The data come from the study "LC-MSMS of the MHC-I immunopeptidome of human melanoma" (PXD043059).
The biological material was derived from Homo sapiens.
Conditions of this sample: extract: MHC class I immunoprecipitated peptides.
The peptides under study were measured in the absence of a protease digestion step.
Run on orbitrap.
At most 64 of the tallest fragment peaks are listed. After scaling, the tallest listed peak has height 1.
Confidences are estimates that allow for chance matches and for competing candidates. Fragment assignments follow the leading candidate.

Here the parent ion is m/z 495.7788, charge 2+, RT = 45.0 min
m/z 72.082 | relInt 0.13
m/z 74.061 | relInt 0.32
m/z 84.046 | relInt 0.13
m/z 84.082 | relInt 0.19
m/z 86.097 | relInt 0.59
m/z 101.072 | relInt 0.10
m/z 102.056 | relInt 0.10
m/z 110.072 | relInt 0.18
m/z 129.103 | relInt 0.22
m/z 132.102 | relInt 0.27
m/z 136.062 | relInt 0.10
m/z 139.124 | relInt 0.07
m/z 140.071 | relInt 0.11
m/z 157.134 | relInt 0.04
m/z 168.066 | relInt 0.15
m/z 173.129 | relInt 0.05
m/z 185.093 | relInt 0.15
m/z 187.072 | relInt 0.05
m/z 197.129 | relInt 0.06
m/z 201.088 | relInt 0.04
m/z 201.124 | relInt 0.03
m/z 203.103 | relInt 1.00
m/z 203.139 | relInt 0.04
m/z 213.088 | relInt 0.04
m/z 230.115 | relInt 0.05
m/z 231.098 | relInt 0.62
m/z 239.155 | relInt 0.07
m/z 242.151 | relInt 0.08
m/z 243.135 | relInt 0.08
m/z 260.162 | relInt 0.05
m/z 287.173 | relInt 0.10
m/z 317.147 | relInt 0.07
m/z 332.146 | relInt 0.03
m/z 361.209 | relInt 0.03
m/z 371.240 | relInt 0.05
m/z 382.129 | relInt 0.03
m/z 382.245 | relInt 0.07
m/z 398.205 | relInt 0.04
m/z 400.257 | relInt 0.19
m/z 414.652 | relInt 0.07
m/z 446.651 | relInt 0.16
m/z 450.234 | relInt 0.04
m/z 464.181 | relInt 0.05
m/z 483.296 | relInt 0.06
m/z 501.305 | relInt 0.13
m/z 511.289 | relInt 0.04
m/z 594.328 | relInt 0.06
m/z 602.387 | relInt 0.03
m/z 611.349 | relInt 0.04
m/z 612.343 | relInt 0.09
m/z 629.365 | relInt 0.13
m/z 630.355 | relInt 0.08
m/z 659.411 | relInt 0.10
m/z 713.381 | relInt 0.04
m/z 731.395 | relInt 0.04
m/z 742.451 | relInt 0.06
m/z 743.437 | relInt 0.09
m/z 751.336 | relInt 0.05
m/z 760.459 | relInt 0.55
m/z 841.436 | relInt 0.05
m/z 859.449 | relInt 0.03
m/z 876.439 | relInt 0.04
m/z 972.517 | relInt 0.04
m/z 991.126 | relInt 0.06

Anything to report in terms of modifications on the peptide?
No.

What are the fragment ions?
132.102 [y1 +I], 260.162 [y2 +Q], 361.209 [y3 +T], 602.387 [y5 +KL], 659.411 [y6 +G], 760.459 [y7 +T], 231.098 [b2 +TE], 332.146 [b3 +T], 731.395 [b7], 859.449 [b8 +Q], 242.151 [y2-H2O], 243.135 [y2-NH3], 742.451 [y7-H2O], 743.437 [y7-NH3], 213.088 [b2-H2O], 612.343 [b6-H2O], 713.381 [b7-H2O], 841.436 [b8-H2O], 74.061 [a1], 203.103 [a2], 230.115 [internal-TQ], 287.173 [internal-TGK], 400.257 [internal-TGKL], 84.046 [imm(E-H2O)], 84.082 [imm(K-NH3)], 86.097 [imm(L/I)], 101.072 [imm(Q)], 102.056 [imm(E)]

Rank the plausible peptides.
1. TETGKLTQI (confidence 99%)

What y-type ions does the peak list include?
y1, y2, y3, y5, y6 and y7.

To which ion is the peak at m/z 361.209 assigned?
m/z 361.209, ion y3, the last 3 residues (TQI), charge 1+.

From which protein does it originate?
Neurobeachin (NBEA, Q8NFP9), residues 2707 to 2715.

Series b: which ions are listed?
b2, b3, b7 and b8.